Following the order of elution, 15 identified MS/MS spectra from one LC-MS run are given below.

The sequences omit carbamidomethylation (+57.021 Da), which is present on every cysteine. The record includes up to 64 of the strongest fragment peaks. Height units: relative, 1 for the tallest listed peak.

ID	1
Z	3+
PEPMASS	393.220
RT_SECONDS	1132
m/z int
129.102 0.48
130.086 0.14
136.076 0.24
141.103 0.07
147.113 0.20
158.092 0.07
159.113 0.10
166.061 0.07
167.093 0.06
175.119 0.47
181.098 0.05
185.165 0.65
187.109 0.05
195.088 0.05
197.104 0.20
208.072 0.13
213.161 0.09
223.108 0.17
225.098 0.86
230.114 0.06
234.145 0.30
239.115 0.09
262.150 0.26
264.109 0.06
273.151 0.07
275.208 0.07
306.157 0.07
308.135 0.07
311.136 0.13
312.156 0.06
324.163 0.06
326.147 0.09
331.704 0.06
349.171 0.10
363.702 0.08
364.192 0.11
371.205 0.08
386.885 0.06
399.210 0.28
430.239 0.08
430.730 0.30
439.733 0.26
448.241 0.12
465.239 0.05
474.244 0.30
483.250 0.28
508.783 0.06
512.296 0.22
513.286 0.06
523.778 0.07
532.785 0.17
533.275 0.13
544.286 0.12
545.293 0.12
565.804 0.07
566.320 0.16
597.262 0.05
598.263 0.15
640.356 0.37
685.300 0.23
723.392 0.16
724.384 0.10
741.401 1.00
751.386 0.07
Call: IVSHTQIHSR
Posterior probability: 99%
Alternative assignments: -
PTMs: none; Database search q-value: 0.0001; Order taken from the database: none
Explained peaks: 158.09 -> y(1)-NH3, 159.11 -> int VS-CO, 175.12 -> y(1), 185.17 -> a(2), 187.11 -> int VS, 197.10 -> int SH-CO, 213.16 -> b(2), 225.10 -> int SH, 230.11 -> int TQ, 239.12 -> int HT, 262.15 -> y(2), 308.14 -> int SHT-H2O, 326.15 -> int SHT, 371.21 -> y(6)(2+), 399.21 -> y(3), 430.73 -> y(7)-H2O(2+), 439.73 -> y(7)(2+), 474.24 -> y(8)-H2O(2+), 483.25 -> y(8)(2+), 512.30 -> y(4), 523.78 -> y(9)-H2O(2+), 532.79 -> y(9)(2+), 640.36 -> y(5), 723.39 -> y(6)-H2O, 724.38 -> y(6)-NH3, 741.40 -> y(6)

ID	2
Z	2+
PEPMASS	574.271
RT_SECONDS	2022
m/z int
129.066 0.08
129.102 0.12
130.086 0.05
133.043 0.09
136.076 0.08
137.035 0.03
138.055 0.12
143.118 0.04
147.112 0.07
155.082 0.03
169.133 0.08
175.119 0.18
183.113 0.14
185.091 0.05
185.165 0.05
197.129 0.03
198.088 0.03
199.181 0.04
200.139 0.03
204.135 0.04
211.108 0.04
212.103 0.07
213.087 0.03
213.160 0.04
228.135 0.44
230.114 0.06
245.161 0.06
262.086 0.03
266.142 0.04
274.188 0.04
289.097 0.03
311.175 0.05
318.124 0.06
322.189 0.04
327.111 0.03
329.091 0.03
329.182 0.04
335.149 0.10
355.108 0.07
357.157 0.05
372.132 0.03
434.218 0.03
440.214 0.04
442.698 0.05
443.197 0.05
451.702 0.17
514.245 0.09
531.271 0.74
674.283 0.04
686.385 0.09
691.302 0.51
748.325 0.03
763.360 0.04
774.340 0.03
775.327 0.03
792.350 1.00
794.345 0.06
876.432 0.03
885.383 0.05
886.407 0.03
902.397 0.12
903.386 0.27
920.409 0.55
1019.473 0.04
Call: GAVQTCPVCR
Posterior probability: 99%
Alternative assignments: -
PTMs: only the fixed ones; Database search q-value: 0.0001; Order taken from the database: G1-A2
Explained peaks: 129.07 -> b(2), 133.04 -> Imm-C(cam), 169.13 -> int PV-CO, 175.12 -> y(1), 197.13 -> int PV, 200.14 -> a(3), 212.10 -> int QT-H2O, 228.14 -> b(3), 230.11 -> int QT, 262.09 -> int TC, 318.12 -> y(2)-NH3, 329.18 -> int VQT, 335.15 -> y(2), 357.16 -> int CPV, 434.22 -> y(3), 440.21 -> b(5)-NH3, 451.70 -> y(7)-H2O(2+), 514.25 -> y(4)-NH3, 531.27 -> y(4), 691.30 -> y(5), 774.34 -> y(6)-H2O, 775.33 -> y(6)-NH3, 792.35 -> y(6), 902.40 -> y(7)-H2O, 903.39 -> y(7)-NH3, 920.41 -> y(7), 1019.47 -> y(8)

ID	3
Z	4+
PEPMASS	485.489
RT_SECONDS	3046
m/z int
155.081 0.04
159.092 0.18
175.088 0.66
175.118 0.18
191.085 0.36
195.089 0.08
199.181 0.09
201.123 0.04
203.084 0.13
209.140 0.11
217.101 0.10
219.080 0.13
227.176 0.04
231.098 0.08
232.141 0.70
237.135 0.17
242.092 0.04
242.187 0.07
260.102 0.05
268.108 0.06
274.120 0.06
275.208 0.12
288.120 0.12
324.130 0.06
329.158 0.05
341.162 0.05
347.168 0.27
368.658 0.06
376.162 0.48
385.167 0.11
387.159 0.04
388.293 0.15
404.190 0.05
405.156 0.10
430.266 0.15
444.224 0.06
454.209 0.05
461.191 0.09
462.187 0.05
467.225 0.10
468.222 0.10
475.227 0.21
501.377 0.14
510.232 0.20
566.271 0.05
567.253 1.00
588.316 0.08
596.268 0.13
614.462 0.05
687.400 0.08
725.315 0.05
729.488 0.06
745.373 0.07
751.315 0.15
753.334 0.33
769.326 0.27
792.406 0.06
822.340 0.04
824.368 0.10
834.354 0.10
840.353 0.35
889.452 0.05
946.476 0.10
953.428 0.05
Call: HGEHNPALHGPGFLANDR
Posterior probability: 90%
Alternative assignments: -
PTMs: none; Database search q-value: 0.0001; Order taken from the database: H1-G2, P6-H9, G12-F13, N16-D17
Explained peaks: 175.12 -> y(1), 195.09 -> b(2), 231.10 -> b(4)(2+), 288.12 -> b(5)(2+), 324.13 -> b(3), 387.16 -> y(3)-NH3, 404.19 -> y(3), 461.19 -> b(4), 475.23 -> y(4), 588.32 -> y(5), 725.32 -> b(7)-H2O, 792.41 -> y(7), 889.45 -> y(8), 946.48 -> y(9)

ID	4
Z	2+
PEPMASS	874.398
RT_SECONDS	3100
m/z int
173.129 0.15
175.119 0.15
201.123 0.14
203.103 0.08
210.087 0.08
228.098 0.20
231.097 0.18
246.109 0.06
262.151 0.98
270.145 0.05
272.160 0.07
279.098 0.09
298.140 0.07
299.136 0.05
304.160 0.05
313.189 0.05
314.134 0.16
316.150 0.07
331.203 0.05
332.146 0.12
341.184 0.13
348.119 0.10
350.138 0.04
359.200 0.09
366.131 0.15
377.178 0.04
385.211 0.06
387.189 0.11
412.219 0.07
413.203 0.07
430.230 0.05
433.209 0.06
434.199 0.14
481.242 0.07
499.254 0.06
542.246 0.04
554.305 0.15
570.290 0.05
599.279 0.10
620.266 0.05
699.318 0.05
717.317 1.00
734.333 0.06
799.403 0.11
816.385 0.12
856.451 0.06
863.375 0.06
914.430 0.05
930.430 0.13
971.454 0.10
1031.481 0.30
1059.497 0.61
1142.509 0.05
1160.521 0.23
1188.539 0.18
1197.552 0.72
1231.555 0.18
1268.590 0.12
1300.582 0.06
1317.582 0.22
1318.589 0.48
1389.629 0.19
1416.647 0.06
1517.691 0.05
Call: TETVEEPVEETAEER
Posterior probability: 99%
Alternative assignments: -
PTMs: none; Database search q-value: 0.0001; Order taken from the database: T1-E2, P7-V8, E10-A12
Explained peaks: 175.12 -> y(1), 203.10 -> a(2), 231.10 -> b(2), 304.16 -> y(2), 314.13 -> b(3)-H2O, 332.15 -> b(3), 413.20 -> b(4)-H2O, 433.21 -> y(3), 542.25 -> b(5)-H2O, 734.33 -> y(6), 863.38 -> y(7), 1059.50 -> y(9), 1188.54 -> y(10), 1317.58 -> y(11), 1416.65 -> y(12), 1517.69 -> y(13)

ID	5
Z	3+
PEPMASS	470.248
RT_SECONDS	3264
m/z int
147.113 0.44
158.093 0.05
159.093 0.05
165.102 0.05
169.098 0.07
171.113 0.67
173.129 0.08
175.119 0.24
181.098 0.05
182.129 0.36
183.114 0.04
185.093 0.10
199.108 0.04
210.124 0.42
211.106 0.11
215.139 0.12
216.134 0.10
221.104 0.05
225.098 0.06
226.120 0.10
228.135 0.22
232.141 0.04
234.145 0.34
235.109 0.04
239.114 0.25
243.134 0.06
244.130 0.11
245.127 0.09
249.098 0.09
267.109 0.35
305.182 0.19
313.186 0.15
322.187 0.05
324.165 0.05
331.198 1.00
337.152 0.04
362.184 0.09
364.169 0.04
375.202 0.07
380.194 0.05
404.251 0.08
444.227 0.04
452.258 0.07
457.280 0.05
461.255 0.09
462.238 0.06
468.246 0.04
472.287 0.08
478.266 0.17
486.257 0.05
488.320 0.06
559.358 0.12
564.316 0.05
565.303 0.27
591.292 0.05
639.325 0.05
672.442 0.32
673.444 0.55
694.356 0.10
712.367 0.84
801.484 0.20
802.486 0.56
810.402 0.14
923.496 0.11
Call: IEDKIENYVASK
Posterior probability: 99%
Alternative assignments: -
PTMs: none; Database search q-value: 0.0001; Order taken from the database: I1-E2, D3-K4, E6-Y8
Explained peaks: 147.11 -> y(1), 215.14 -> a(2), 216.13 -> y(2)-H2O, 234.15 -> y(2), 243.13 -> b(2), 305.18 -> y(3), 404.25 -> y(4), 468.25 -> b(4)-H2O, 486.26 -> b(4), 639.33 -> y(11)-H2O(2+), 810.40 -> y(7)

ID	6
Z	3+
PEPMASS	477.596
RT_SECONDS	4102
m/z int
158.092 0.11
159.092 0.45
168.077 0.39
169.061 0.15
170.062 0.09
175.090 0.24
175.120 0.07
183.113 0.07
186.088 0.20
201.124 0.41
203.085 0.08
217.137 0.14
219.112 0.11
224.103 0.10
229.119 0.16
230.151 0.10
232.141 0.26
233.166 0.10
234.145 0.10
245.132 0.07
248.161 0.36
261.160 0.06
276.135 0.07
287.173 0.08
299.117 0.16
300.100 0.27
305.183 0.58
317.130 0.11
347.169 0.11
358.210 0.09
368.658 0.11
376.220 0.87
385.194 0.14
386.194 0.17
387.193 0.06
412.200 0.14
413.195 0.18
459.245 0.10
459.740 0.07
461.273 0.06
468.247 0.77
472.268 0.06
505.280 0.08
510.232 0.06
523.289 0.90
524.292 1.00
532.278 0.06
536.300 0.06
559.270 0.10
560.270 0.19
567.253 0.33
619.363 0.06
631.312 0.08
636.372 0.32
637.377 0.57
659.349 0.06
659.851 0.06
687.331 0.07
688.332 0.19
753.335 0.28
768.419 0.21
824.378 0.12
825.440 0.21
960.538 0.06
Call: IDLEEEKINLSK
Posterior probability: 90%
Alternative assignments: -
PTMs: none; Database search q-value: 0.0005; Order taken from the database: L3-E4, E5-I8, N9-L10, S11-K12
Explained peaks: 201.12 -> a(2), 229.12 -> b(2), 234.15 -> y(2), 461.27 -> y(4), 659.35 -> y(11)(2+), 659.85 -> y(11)(2+)+i, 960.54 -> y(8)

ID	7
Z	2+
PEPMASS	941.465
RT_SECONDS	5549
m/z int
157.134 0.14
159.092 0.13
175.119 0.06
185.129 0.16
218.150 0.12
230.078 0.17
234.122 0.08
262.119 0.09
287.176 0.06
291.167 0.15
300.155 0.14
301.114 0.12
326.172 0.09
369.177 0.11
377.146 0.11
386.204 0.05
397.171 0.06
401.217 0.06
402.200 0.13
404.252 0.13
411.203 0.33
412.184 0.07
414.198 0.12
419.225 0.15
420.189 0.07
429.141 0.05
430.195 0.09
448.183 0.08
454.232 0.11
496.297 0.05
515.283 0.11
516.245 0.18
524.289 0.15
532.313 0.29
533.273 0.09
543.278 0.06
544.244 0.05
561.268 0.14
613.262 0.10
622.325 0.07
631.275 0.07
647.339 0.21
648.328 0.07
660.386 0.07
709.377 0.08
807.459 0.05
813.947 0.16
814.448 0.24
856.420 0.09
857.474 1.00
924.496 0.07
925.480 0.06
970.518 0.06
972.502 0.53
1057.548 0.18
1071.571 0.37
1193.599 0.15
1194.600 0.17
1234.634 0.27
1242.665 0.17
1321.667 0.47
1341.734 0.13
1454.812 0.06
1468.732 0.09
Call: LADNFSYVDPIDQSVAK
Posterior probability: 99%
Alternative assignments: -
PTMs: none; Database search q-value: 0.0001; Order taken from the database: L1-A2, P10-I11, S14-V15, A16-K17
Explained peaks: 157.13 -> a(2), 185.13 -> b(2), 218.15 -> y(2), 230.08 -> int DN, 234.12 -> int NF-CO, 262.12 -> int NF, 300.16 -> b(3), 301.11 -> int ADN, 326.17 -> int DPI, 377.15 -> int DNF, 386.20 -> a(4), 397.17 -> b(4)-NH3, 404.25 -> y(4), 414.20 -> b(4), 430.20 -> int DQSV, 448.18 -> int ADNF, 454.23 -> int PIDQ, 515.28 -> y(5)-NH3, 532.31 -> y(5), 533.27 -> a(5), 544.24 -> b(5)-NH3, 561.27 -> b(5), 631.28 -> b(6)-NH3, 647.34 -> y(6), 857.47 -> y(8), 972.50 -> y(9), 1071.57 -> y(10), 1234.63 -> y(11), 1321.67 -> y(12), 1468.73 -> y(13)

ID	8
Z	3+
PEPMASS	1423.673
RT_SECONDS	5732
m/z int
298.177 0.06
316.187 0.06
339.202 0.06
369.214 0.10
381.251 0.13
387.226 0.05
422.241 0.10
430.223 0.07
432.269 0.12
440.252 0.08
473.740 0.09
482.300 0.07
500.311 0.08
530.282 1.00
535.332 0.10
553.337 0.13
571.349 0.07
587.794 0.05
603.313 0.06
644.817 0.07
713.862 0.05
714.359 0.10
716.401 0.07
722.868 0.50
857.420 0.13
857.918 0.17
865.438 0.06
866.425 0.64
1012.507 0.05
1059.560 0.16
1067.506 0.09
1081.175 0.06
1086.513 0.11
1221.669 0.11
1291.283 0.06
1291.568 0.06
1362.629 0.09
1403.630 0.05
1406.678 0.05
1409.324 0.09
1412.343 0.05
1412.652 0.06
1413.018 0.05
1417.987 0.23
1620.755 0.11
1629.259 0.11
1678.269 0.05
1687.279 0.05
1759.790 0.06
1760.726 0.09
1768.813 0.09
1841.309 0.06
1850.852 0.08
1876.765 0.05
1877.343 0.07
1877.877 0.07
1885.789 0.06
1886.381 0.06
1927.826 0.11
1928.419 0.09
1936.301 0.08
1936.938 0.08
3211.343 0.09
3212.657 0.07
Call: ALTITAYYDEYYNQQNSGILTDATDRNDLSPNSETRR
Posterior probability: 90%
Alternative assignments: -
PTMs: none; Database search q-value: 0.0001; Order taken from the database: A1-T5, Y7-D9, E10-D22, A23-D25, P31-E34, T35-R37
Explained peaks: 298.18 -> int LSP, 316.19 -> int TIT, 381.25 -> b(4)-H2O, 387.23 -> int TITA, 430.22 -> y(7)(2+), 432.27 -> y(3), 473.74 -> y(8)(2+), 482.30 -> b(5)-H2O, 500.31 -> b(5), 530.28 -> y(9)(2+), 553.34 -> b(6)-H2O, 571.35 -> b(6), 587.79 -> y(10)(2+), 644.82 -> y(11)(2+), 713.86 -> y(12)-H2O(2+), 714.36 -> y(12)-NH3(2+), 716.40 -> b(7)-H2O, 722.87 -> y(12)(2+), 857.42 -> y(15)-H2O(2+), 857.92 -> y(15)-NH3(2+), 866.43 -> y(15)(2+), 1012.51 -> b(9), 1059.56 -> y(9), 1417.99 -> precursor-NH3(3+), 1620.76 -> y(28)-NH3(2+), 1629.26 -> y(28)(2+), 1678.27 -> y(29)-NH3(2+), 1759.79 -> y(30)-NH3(2+), 1841.31 -> y(31)-NH3(2+)

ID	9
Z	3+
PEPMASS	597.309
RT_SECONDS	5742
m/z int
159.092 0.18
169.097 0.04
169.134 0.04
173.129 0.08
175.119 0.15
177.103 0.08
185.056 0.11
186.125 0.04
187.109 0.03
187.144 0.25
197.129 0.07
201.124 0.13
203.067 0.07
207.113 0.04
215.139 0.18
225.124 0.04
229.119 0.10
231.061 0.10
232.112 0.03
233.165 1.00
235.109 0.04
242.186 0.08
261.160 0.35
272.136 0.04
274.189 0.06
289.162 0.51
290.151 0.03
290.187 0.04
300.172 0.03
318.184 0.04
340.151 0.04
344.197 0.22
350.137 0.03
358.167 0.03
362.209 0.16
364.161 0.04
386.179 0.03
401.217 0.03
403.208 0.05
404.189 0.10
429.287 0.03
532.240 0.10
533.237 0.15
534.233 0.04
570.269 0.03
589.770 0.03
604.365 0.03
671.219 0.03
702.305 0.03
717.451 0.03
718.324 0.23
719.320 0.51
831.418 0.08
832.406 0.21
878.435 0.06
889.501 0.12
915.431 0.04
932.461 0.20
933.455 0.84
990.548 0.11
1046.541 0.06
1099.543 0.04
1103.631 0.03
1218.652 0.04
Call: DDVELDLTGDLTDLKK
Posterior probability: 90%
Alternative assignments: -
PTMs: none; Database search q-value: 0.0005; Order taken from the database: V3-L5, G9-D10, T12-K16
Explained peaks: 203.07 -> a(2), 231.06 -> b(2), 604.37 -> y(5), 717.45 -> y(6), 889.50 -> y(8), 990.55 -> y(9), 1103.63 -> y(10), 1218.65 -> y(11)
Probably mixed in: FITLWENNR (2+, m/z 596.81): 175.12 -> y(1), 261.16 -> b(2), 289.16 -> y(2), 362.21 -> b(3), 403.21 -> y(3), 718.32 -> y(5), 932.46 -> y(7)

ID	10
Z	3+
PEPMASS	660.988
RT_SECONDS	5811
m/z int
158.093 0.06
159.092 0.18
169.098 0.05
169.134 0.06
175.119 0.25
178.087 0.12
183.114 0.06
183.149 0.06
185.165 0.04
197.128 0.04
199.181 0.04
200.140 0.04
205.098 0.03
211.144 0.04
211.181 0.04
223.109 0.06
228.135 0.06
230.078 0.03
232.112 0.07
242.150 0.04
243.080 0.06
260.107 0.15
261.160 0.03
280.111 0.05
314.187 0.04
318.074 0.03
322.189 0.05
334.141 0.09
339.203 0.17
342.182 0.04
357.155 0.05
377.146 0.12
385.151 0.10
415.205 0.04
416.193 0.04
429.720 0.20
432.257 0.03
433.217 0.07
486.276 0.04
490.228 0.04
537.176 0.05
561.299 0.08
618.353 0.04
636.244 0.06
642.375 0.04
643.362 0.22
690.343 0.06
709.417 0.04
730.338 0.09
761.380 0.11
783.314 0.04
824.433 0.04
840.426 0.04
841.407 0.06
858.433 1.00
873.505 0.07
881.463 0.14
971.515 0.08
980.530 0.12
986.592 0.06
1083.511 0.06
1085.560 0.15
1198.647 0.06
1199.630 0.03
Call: VCFNDFLNIPAEEREK
Posterior probability: 99%
Alternative assignments: -
PTMs: only the fixed ones; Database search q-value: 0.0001; Order taken from the database: V1-C2, F3-D5, R14-K16
Explained peaks: 232.11 -> a(2), 260.11 -> b(2), 377.15 -> int FND, 429.72 -> y(7)(2+), 432.26 -> y(3), 490.23 -> int NDFL, 537.18 -> int CFND, 561.30 -> y(4), 636.24 -> b(5), 690.34 -> y(5), 761.38 -> y(6), 783.31 -> b(6), 840.43 -> y(7)-H2O, 841.41 -> y(7)-NH3, 858.43 -> y(7), 971.52 -> y(8), 1085.56 -> y(9), 1198.65 -> y(10)

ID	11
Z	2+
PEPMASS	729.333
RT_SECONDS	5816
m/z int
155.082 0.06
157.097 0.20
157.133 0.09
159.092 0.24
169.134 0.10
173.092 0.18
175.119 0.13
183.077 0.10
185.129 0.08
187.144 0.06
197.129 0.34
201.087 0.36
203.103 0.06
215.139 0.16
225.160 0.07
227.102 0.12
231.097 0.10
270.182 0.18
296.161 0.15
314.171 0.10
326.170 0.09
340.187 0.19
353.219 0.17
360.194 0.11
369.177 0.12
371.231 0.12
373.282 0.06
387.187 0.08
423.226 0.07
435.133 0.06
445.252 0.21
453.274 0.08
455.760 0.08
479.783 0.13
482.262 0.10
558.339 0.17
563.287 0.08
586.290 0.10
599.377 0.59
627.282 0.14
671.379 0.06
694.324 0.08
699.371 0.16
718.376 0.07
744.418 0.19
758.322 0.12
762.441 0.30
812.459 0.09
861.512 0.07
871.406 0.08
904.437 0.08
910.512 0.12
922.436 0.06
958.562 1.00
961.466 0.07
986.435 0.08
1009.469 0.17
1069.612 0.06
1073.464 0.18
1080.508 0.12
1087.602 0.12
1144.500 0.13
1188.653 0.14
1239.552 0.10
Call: EALASDLMGM(ox)FEK
Posterior probability: 98%
Alternative assignments: -
PTMs: oxidation on M10; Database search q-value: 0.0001; Order taken from the database: E1-A2, G9-M10, F11-K13
Explained peaks: 173.09 -> a(2), 183.08 -> b(2)-H2O, 201.09 -> b(2), 296.16 -> b(3)-H2O, 314.17 -> b(3), 423.23 -> y(3), 563.29 -> y(5)-CH4SO, 627.28 -> y(5), 694.32 -> y(6)-CH4SO, 758.32 -> y(6), 871.41 -> y(7), 922.44 -> y(8)-CH4SO, 986.44 -> y(8), 1009.47 -> y(9)-CH4SO, 1073.46 -> y(9), 1080.51 -> y(10)-CH4SO, 1144.50 -> y(10)
Probably mixed in: GVLTEPVYPEIIK (2+, m/z 729.42): 157.10 -> b(2), 270.18 -> b(3), 371.23 -> b(4), 373.28 -> y(3), 599.38 -> y(5), 762.44 -> y(6), 861.51 -> y(7), 958.56 -> y(8), 1087.60 -> y(9), 1188.65 -> y(10)

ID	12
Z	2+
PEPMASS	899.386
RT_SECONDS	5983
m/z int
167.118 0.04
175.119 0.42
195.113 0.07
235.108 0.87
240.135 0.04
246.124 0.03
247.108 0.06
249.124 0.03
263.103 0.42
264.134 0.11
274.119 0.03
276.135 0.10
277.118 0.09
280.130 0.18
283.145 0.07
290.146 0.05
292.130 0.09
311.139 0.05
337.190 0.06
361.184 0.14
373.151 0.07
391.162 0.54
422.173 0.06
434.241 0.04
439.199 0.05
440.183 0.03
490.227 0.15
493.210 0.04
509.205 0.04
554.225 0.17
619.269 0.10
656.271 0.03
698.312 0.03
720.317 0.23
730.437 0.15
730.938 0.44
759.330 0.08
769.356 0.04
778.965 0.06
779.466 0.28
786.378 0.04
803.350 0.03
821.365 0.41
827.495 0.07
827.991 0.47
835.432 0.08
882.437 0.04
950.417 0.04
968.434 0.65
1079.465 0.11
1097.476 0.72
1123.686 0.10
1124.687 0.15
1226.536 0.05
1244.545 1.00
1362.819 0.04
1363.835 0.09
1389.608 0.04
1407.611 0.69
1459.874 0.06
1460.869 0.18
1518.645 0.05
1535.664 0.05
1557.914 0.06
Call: DFQYFEFTTEEADR
Posterior probability: 99%
Alternative assignments: -
PTMs: none; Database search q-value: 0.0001; Order taken from the database: D1-F2
Explained peaks: 175.12 -> y(1), 235.11 -> a(2), 249.12 -> int FT, 263.10 -> b(2), 264.13 -> int QY-CO, 276.14 -> int FQ, 277.12 -> int FE, 283.15 -> int YF-CO, 290.15 -> y(2), 292.13 -> int QY, 311.14 -> int YF, 361.18 -> y(3), 373.15 -> b(3)-H2O, 391.16 -> b(3), 422.17 -> int YFE-H2O, 439.20 -> int FQY, 440.18 -> int YFE, 490.23 -> y(4), 554.23 -> b(4), 619.27 -> y(5), 720.32 -> y(6), 759.33 -> y(12)-H2O(2+), 803.35 -> y(7)-H2O, 821.37 -> y(7), 950.42 -> y(8)-H2O, 968.43 -> y(8), 1079.47 -> y(9)-H2O, 1097.48 -> y(9), 1226.54 -> y(10)-H2O, 1244.55 -> y(10), 1389.61 -> y(11)-H2O, 1407.61 -> y(11), 1518.65 -> y(12)-NH3, 1535.66 -> y(12)
Probably mixed in: AAPPPPAAPISSIPVAAIR (2+, m/z 898.52): 240.14 -> b(3), 337.19 -> b(4), 434.24 -> b(5), 1123.69 -> y(11), 1362.82 -> y(14), 1459.87 -> y(15)

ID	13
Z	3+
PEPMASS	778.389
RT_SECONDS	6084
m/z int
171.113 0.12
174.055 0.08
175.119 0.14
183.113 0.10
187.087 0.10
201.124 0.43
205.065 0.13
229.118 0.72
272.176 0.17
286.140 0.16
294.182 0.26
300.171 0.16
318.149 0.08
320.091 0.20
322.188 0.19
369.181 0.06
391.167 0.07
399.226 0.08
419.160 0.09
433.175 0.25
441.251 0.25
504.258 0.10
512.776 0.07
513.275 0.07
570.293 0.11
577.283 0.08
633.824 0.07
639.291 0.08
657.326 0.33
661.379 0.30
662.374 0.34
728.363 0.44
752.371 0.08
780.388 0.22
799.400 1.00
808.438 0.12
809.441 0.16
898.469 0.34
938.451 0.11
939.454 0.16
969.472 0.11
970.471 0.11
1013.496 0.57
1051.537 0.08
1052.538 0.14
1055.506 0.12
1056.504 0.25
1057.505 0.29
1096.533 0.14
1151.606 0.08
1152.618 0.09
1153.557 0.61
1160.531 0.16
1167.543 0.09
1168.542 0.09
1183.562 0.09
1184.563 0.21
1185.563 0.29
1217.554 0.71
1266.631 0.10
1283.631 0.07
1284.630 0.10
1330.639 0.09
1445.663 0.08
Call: LWTTGHQNIVQSCFPLEFR
Posterior probability: 90%
Alternative assignments: -
PTMs: only the fixed ones; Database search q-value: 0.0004; Order taken from the database: L1-W2, T3-N8, S12-C13, F14-E17
Explained peaks: 175.12 -> y(1), 272.18 -> a(2), 300.17 -> b(2), 322.19 -> y(2), 808.44 -> y(6), 938.45 -> b(8), 1051.54 -> b(9), 1055.51 -> y(8), 1183.56 -> y(9)

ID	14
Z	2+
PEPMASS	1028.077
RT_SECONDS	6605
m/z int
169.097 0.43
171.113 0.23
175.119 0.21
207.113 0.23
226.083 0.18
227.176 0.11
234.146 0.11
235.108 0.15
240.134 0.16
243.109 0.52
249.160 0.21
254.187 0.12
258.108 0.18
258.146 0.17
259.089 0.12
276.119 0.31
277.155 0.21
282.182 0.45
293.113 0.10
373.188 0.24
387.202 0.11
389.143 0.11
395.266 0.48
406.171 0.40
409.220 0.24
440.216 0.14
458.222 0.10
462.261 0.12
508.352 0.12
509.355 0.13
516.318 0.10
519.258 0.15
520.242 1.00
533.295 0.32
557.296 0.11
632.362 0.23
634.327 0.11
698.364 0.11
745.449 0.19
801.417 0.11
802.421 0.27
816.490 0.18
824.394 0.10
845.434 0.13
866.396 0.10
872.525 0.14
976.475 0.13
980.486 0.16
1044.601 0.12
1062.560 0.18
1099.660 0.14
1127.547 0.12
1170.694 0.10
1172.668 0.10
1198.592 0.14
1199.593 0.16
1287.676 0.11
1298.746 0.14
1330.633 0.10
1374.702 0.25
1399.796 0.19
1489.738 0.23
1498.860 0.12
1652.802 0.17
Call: AGETVVVTGAAGAVGSLVGQIAK
Posterior probability: 90%
Alternative assignments: -
PTMs: none; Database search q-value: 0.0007; Order taken from the database: A1-E3, T4-V5, G9-A10, G12-V14, G15-V18, G19-K23
Explained peaks: 258.11 -> b(3), 440.22 -> b(5)-H2O, 458.22 -> b(5), 516.32 -> y(5), 557.30 -> b(6), 872.53 -> y(9), 1099.66 -> y(12), 1170.69 -> y(13), 1298.75 -> y(15), 1399.80 -> y(16), 1498.86 -> y(17)

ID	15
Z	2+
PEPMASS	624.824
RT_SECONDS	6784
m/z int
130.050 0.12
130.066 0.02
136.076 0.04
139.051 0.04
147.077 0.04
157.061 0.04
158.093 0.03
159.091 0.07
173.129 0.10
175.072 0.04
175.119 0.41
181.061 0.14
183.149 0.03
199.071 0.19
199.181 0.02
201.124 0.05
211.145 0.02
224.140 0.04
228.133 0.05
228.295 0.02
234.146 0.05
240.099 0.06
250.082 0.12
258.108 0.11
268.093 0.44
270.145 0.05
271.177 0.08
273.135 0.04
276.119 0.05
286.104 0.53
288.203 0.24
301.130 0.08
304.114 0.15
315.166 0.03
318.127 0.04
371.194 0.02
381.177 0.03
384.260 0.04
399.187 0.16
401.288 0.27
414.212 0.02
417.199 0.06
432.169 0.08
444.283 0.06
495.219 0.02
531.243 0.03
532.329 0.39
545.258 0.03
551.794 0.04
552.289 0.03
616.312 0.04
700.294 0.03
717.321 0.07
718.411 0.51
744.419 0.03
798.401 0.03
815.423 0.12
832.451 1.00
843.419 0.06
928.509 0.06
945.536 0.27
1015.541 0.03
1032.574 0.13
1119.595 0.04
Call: (ac)-SSSLNWMIIR
Posterior probability: 99%
Alternative assignments: -
PTMs: acetylation on the N-terminus; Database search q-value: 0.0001; Order taken from the database: none
Explained peaks: 130.05 -> b(1), 147.08 -> int SS-CO, 157.06 -> int SS-H2O, 158.09 -> y(1)-NH3, 159.09 -> Imm-W, 173.13 -> int SL-CO, 175.07 -> int SS, 175.12 -> y(1), 199.07 -> b(2)-H2O, 201.12 -> int SL, 228.13 -> int LN, 271.18 -> y(2)-NH3, 273.14 -> int NW-CO, 276.12 -> a(3), 286.10 -> b(3)-H2O, 288.20 -> y(2), 301.13 -> int NW, 304.11 -> b(3), 315.17 -> int SLN, 318.13 -> int WM, 384.26 -> y(3)-NH3, 399.19 -> b(4)-H2O, 401.29 -> y(3), 414.21 -> int LNW, 417.20 -> b(4), 432.17 -> int NWM, 531.24 -> b(5), 532.33 -> y(4), 545.26 -> int LNWM, 551.79 -> y(9)-NH3(2+), 616.31 -> precursor-NH3(2+), 700.29 -> b(6)-NH3, 717.32 -> b(6), 718.41 -> y(5), 815.42 -> y(6)-NH3, 832.45 -> y(6), 928.51 -> y(7)-NH3, 945.54 -> y(7), 1015.54 -> y(8)-NH3, 1032.57 -> y(8), 1119.60 -> y(9)

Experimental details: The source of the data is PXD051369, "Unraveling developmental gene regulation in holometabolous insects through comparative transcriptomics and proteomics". Origin (species): Bombyx mori. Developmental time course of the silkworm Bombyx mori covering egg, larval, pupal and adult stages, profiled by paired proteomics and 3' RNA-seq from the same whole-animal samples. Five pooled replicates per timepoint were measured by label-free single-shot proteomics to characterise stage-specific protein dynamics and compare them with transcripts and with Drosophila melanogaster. Conditions of this sample: material: whole animal; time: egg, freshly laid (white); stage: egg. Digestion enzyme: trypsin. Run on Orbitrap Exploris 480, fragmented with HCD.